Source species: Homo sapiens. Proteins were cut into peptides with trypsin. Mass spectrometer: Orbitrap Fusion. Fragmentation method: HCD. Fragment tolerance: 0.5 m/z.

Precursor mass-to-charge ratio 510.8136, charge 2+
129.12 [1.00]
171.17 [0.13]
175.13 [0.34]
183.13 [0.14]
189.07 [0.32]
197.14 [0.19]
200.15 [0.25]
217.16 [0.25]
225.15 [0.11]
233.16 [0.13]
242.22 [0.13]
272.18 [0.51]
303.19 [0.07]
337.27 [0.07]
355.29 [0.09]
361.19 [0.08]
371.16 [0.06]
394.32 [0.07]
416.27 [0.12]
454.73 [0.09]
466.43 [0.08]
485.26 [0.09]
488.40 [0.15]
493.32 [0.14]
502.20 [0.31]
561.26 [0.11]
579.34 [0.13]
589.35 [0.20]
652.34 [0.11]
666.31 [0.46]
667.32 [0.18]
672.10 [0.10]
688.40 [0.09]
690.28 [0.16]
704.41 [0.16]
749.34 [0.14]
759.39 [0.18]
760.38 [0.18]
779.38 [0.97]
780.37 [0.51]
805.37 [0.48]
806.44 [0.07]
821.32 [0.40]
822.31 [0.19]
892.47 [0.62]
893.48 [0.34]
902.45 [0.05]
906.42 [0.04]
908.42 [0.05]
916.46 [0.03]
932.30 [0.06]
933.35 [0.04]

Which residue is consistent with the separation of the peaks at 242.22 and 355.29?
The difference is 113.07, which corresponds to leucine or isoleucine (L/I), residue mass 113.08.

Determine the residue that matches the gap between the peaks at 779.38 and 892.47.
The difference is 113.09, which corresponds to leucine or isoleucine (L/I), residue mass 113.08.

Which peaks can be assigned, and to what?
175.13: y1 +R
303.19: y2 +Q
416.27: y3 +I
579.34: y4 +Y
666.31: y5 +S
779.38: y6 +L
892.47: y7 +L
242.22: b2 +KL
355.29: b3 +L
225.15: b2-NH3
337.27: b3-H2O
502.20: parent-H2O++
667.32: y5 iso1
780.37: y6 iso1
893.48: y7 iso1

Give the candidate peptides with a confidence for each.
- KLLSYIQR (confidence 99%)

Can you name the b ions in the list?
b2 and b3.